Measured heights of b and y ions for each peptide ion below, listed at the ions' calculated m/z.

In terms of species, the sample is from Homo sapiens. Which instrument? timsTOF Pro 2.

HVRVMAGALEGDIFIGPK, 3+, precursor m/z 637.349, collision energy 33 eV
301.187 38 y3
312.176 57 b5^2
411.724 53 b8^2
414.271 36 y4
468.266 58 b9^2
492.304 40 b4
532.787 100 b10^2
544.803 72 y10^2
561.340 27 y5
618.811 44 b12^2
623.345 26 b5
674.424 40 y6
675.353 28 b13^2
694.382 13 b6
751.403 29 b7
789.451 18 y7
805.430 32 b15^2
822.440 33 b8
846.472 58 y8
935.524 41 b9
975.515 46 y9
1088.599 38 y10
1159.636 31 y11
1236.615 27 b12
1496.768 4 b14

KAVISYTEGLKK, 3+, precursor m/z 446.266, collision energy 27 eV
275.208 29 y2
299.208 34 b3
338.205 40 y6^2
388.292 40 y3
412.292 4 b4
419.737 30 y7^2
445.313 54 y4
446.742 36 b8^2
475.253 46 b9^2
499.324 66 b5
574.356 100 y5
604.848 26 y11^2
662.387 26 b6
675.404 31 y6
838.467 21 y7
925.499 20 y8
1038.583 20 y9

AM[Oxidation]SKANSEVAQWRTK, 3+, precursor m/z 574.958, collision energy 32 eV
248.160 84 y2
310.147 64 b6^2
418.184 6 b8^2
505.244 46 b5
509.277 100 y8^2
552.793 89 y9^2
609.815 82 y10^2
619.287 41 b6
645.333 85 y11^2
706.319 41 b7
709.381 45 y12^2
738.357 92 b13^2
788.880 81 b14^2
1005.467 39 b10
1017.548 27 y8
1104.580 33 y9
1475.706 45 b13

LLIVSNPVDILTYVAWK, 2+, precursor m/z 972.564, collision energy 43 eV
227.175 27 b2
333.192 29 y2
340.259 100 b3
404.229 53 y3
439.328 82 b4
503.298 38 y4
526.360 19 b5
640.403 46 b6
666.361 46 y5
737.456 9 b7
767.409 36 y6
836.524 12 b8
880.493 20 y7
951.551 21 b9
993.577 15 y8
1064.635 13 b10
1108.604 23 y9
1177.719 12 b11
1207.672 17 y10
1278.767 2 b12
1304.725 84 y11
1418.768 24 y12
1441.830 1 b13
1505.800 43 y13
1540.899 4 b14
1604.868 12 y14
1611.936 2 b15

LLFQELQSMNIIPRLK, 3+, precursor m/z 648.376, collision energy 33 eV
513.351 100 y4
600.350 46 y10^2
626.435 4 y5
721.413 52 y12^2
739.519 60 y6
744.429 32 b6
785.443 38 y13^2
853.562 32 y7
915.519 37 y15^2
1071.634 23 y9
1199.693 25 y10
1312.777 39 y11

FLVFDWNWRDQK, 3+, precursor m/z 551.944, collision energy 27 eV
261.160 11 b2
275.171 9 y2
360.228 5 b3
390.198 10 y3
423.714 9 y6^2
516.754 25 y7^2
546.299 9 y4
574.268 7 y8^2
647.802 18 y9^2
697.336 100 y10^2
732.379 6 y5
753.878 16 y11^2
754.359 10 b11^2
808.403 2 b6
846.422 8 y6
1032.501 2 y7
1147.528 7 y8
1264.626 4 b9
1294.596 6 y9

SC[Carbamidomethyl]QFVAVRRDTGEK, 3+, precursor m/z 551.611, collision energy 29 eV
248.070 9 b2
353.180 19 y6^2
376.129 16 b3
434.225 26 y4
480.765 9 y8^2
516.283 16 y9^2
523.197 25 b4
552.790 14 b9^2
565.817 56 y10^2
610.304 20 b10^2
622.265 12 b5
639.352 43 y11^2
689.338 16 b12^2
703.381 100 y12^2
753.860 12 b13^2
783.396 17 y13^2
960.522 12 y8

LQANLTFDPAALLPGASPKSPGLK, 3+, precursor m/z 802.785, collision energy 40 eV
242.150 35 b2
260.197 12 y2
313.187 19 b3
414.271 25 y4
427.230 26 b4
501.303 8 y5
519.801 60 y11^2
540.314 14 b5
576.343 16 y12^2
632.885 19 y13^2
641.362 32 b6
668.403 22 y14^2
703.922 15 y15^2
726.451 29 y7
752.448 45 y16^2
788.430 16 b7
809.962 14 y17^2
813.483 33 y8
883.496 40 y18^2
884.520 12 y9
903.457 22 b8
934.020 17 y19^2
941.541 19 y10
990.562 11 y20^2
1038.594 100 y11
1047.583 24 y21^2
1071.547 19 b10
1083.102 22 y22^2
1130.620 8 b23^2
1142.584 15 b11
1151.678 11 y12
1255.668 20 b12
1264.762 29 y13
1335.799 12 y14
1368.752 10 b13
1406.837 10 y15
1503.889 8 y16
1618.916 4 y17

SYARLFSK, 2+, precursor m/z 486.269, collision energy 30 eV
234.145 29 y2
322.140 16 b3
381.213 24 y3
478.241 26 b4
494.297 20 y4
591.325 25 b5
650.398 13 y5
721.436 100 y6
738.393 42 b6
825.425 29 b7
884.499 16 y7

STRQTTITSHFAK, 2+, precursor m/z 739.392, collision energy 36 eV
365.218 81 y3
473.247 58 b4
589.309 64 y5
675.342 43 b6
690.357 47 y6
788.426 100 b7
803.441 47 y7
1260.633 55 b11

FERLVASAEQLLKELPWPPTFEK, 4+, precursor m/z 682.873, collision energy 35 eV
359.692 76 y6^2
423.224 35 y3
524.271 35 y4
546.303 72 b4
566.293 67 b10^2
621.324 86 y5
622.322 32 y10^2
622.835 54 b11^2
645.372 69 b5
716.409 22 b6
718.377 94 y6
799.453 56 y13^2
807.946 100 b14^2
863.482 24 y14^2
864.488 49 b15^2
913.015 75 b16^2
963.522 6 y16^2
1001.509 60 y8
1003.521 46 b9
1131.579 29 b10
1244.663 19 b11

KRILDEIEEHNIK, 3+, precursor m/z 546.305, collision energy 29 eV
313.703 76 b5^2
320.674 74 y5^2
374.240 32 y3
378.224 56 b6^2
434.766 34 b7^2
441.738 57 y7^2
499.287 100 b8^2
506.259 65 y8^2
511.299 74 y4
511.371 32 b4
563.772 35 y9^2
563.809 38 b9^2
620.314 46 y10^2
626.398 35 b5
640.341 68 y5
689.360 71 b11^2
754.907 59 y12^2
755.441 54 b6
769.384 82 y6
868.525 53 b7
882.468 38 y7
997.568 32 b8
1011.511 39 y8
1126.610 35 b9

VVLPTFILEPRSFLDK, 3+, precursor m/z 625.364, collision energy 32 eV
312.228 42 b3
522.292 54 y4
609.324 16 y5
609.348 27 y10^2
657.397 69 b6
682.882 100 y11^2
733.406 71 y12^2
781.932 96 y13^2
838.475 58 y14^2
862.478 77 y7
888.009 24 y15^2
991.521 34 y8
1104.605 21 y9
1217.689 43 y10
1364.757 17 y11